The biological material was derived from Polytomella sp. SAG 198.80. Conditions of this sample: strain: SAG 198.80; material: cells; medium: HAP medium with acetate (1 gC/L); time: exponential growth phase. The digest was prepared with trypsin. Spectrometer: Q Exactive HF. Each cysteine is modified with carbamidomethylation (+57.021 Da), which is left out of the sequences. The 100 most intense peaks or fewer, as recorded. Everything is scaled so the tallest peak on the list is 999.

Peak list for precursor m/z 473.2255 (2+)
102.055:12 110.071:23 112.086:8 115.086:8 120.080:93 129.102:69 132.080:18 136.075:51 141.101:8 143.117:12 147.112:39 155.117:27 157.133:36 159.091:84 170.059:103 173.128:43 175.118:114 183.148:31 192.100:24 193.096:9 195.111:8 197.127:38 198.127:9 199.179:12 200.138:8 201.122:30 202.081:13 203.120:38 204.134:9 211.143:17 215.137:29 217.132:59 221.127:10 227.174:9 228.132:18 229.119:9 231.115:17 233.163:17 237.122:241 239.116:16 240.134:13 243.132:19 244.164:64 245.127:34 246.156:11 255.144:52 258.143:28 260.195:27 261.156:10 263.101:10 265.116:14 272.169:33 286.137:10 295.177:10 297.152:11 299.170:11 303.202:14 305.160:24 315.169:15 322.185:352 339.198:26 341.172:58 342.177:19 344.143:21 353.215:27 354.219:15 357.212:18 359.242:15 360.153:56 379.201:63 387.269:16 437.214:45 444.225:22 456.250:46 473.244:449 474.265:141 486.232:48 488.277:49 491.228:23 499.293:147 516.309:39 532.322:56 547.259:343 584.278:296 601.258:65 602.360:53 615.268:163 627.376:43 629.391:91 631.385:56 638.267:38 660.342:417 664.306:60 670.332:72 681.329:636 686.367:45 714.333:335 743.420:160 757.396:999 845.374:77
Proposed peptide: TYPFDFR (0.99)
Elemental formula: C46H60N10O12
Calculated mass: 944.4392 Da
Bonds covered: 5 of 6
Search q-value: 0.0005
From protein: Uncharacterized protein (PPAR00522_LOCUS756, A0A7S0UQN2)
Protein positions: 109-115
Order taken from the database: T1-Y2
Matched peaks: [(112.086, "imm. R-NH3"), (120.080, "imm. F"), (136.075, "imm. Y"), (175.118, "y1"), (237.122, "a2"), (265.116, "b2"), (305.160, "y2-NH3"), (322.185, "y2"), (341.172, "y5^2"), (360.153, "internal-PFD"), (437.214, "y3"), (491.228, "b4-H2O"), (584.278, "y4"), (664.306, "y5-NH3"), (681.329, "y5")]